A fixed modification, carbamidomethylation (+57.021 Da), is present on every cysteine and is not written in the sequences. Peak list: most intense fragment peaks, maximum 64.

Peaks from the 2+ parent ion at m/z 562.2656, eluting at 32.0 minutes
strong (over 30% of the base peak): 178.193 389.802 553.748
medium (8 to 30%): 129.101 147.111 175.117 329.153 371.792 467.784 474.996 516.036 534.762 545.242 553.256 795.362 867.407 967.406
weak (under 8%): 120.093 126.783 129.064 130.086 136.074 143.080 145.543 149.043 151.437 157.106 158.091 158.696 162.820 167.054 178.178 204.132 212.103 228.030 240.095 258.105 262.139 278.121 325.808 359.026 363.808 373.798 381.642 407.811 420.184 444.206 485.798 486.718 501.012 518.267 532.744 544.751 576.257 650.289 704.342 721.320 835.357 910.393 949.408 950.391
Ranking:
  RGDFSSANNR, probability 99%
Molecular formula: C44H70N18O17
Monoisotopic mass: 1122.5166 Da
Cleavages seen: 7 of 9
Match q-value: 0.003
Protein's organism: Homo sapiens
Precursor neutral mass: 1122.517 Da
Cleavage: one end was not made by the enzyme
Stretches of unproven order: F4-S6
What each peak is:
y1-H2O: 157.106
y1-NH3: 158.091
y1: 175.117
b3: 329.153
b5-H2O: 545.242
precursor-H2O^2: 553.256
precursor-NH3^2: 553.748
b6: 650.289
b7: 721.320
y7: 795.362
b8: 835.357
y8: 910.393
b9: 949.408
y9-NH3: 950.391
y9: 967.406

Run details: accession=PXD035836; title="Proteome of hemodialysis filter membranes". Sample from Homo sapiens. Proteins adsorbed to used hemodialysis filter membranes from end-stage renal disease patients were eluted with a chaotropic buffer and characterised by shotgun proteomics to define a core membrane-bound proteome. The design covers inter-patient variability (one dialyzer per patient, helixone versus standard polysulfone membranes) and intra-patient stability (four dialyzers of one patient over 10 days). Sample conditions: material: hemodialysis membrane eluate; clinical group: end stage renal disease; treatment: hemodialysis; extract: chaotropic buffer elution; method: Orbitrap Fusion Lumos. The digestion used trypsin. Fragmentation technique: HCD.